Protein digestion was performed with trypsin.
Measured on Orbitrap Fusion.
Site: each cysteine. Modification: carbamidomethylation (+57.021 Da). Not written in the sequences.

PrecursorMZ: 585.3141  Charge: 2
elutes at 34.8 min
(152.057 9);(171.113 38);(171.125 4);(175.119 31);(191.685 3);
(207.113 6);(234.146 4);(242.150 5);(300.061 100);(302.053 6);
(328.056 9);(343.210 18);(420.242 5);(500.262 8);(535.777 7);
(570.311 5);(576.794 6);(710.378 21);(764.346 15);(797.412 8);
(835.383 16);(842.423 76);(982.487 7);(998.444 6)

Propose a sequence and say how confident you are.
VAANSPMRPAR - 99%

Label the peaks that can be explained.
171.113: b2 | 175.119: y1 | 242.150: b3 | 343.210: y3 | 500.262: y9^2 | 535.777: y10^2 | 710.378: y6-NH3 | 797.412: y7-NH3 | 982.487: y9-NH3

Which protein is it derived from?
Chromosomal replication initiator protein DnaA (dnaA, Q5LWV4, Ruegeria pomeroyi), residues 78 to 88.

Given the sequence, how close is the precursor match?
The calculated m/z is 585.3140, so the error is +0.1 ppm.